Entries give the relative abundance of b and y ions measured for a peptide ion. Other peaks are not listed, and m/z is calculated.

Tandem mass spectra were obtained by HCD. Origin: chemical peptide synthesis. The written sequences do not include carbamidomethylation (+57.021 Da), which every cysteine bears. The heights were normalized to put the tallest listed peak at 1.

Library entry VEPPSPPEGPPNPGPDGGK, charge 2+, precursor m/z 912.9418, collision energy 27
229.118  0.01 b2 / 261.156  0.01 y3 / 627.310  0.04 y7
658.318  0.07 y14^2+ / 798.886  1.00 y17^2+ / 935.458  0.01 y10
992.480  0.01 y11 / 1315.628  0.05 y14 / 1499.713  0.02 y16

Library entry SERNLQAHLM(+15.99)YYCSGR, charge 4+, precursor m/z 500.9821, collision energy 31
175.119  0.09 y1 / 217.082  0.01 b2 / 232.140  0.07 y2
240.105  0.05 y4^2+ / 319.172  0.40 y3 / 350.521  0.01 b9^3+
373.183  0.01 b3 / 399.533  0.05 b10^3+ / 468.736  0.23 b8^2+
479.203  0.87 y4 / 487.226  0.05 b4 / 525.278  0.27 b9^2+
595.615  0.01 y14^3+ / 598.796  1.00 b10^2+ / 600.310  0.07 b5
637.276  0.03 y10^2+ / 642.266  0.09 y5 / 680.327  0.37 b11^2+
728.369  0.03 b6 / 761.859  0.05 b12^2+ / 799.406  0.07 b7
805.330  0.03 y6 / 936.465  0.05 b8 / 1049.549  0.01 b9

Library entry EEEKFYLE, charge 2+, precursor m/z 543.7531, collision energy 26
148.060  1.00 y1 / 259.092  0.07 b2 / 261.145  0.44 y2
388.135  0.02 b3 / 424.208  0.05 y3 / 571.276  0.03 y4
663.298  0.03 b5 / 699.371  0.09 y5 / 826.362  0.19 b6
828.414  0.23 y6 / 939.446  0.10 b7

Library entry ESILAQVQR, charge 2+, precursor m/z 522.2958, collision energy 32
175.119  0.08 y1 / 217.082  0.11 b2 / 303.178  0.09 y2
330.166  0.09 b3 / 357.716  0.03 y6^2+ / 402.246  0.15 y3
443.250  0.01 b4 / 514.287  0.01 b5 / 530.305  0.39 y4
601.342  1.00 y5 / 714.426  0.64 y6 / 827.510  0.11 y7
914.542  0.02 y8

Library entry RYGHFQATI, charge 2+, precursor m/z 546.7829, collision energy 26
132.102  0.03 y1 / 233.150  0.18 y2 / 257.630  0.01 b4^2+
304.187  0.04 y3 / 320.172  0.01 b2 / 331.164  0.05 b5^2+
377.193  0.02 b3 / 395.193  0.75 b6^2+ / 430.712  1.00 b7^2+
432.245  0.05 y4 / 481.236  0.70 b8^2+ / 514.252  0.21 b4
579.314  0.03 y5 / 661.320  0.22 b5 / 789.379  0.17 b6
860.416  0.17 b7 / 961.464  0.03 b8

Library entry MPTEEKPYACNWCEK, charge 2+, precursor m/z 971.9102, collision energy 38
147.113  0.16 y1 / 229.101  0.28 b2 / 276.155  0.18 y2
330.148  0.55 b3 / 436.186  0.54 y3 / 459.191  0.26 b4
588.233  0.23 b5 / 622.265  0.26 y4 / 716.328  0.11 b6
736.308  0.23 y5 / 896.339  0.35 y6 / 967.376  0.40 y7
1130.439  0.18 y8 / 1227.492  1.00 y9 / 1355.587  0.13 y10

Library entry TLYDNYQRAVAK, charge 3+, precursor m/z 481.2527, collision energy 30
147.113  0.10 y1 / 215.139  0.14 b2 / 218.150  0.13 y2
388.255  0.02 y4 / 418.243  0.01 y7^2+ / 475.264  0.17 y8^2+
532.778  0.18 y9^2+ / 544.357  0.03 y5 / 614.309  1.00 y10^2+
670.852  0.10 y11^2+ / 672.415  0.05 y6 / 835.478  0.03 y7
949.521  0.05 y8 / 1064.548  0.04 y9

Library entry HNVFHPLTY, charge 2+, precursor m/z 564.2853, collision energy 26
182.081  0.09 y1 / 252.109  0.24 b2 / 283.129  0.37 y2
318.156  0.22 b5^2+ / 351.178  0.10 b3 / 366.682  0.27 b6^2+
396.213  0.03 y3 / 423.224  0.86 b7^2+ / 473.748  0.67 b8^2+
493.266  0.61 y4 / 498.246  0.24 b4 / 630.325  0.05 y5
635.305  1.00 b5 / 732.358  0.02 b6 / 777.393  0.05 y6
845.442  0.15 b7 / 876.461  0.11 y7 / 946.489  0.01 b8
990.504  0.20 y8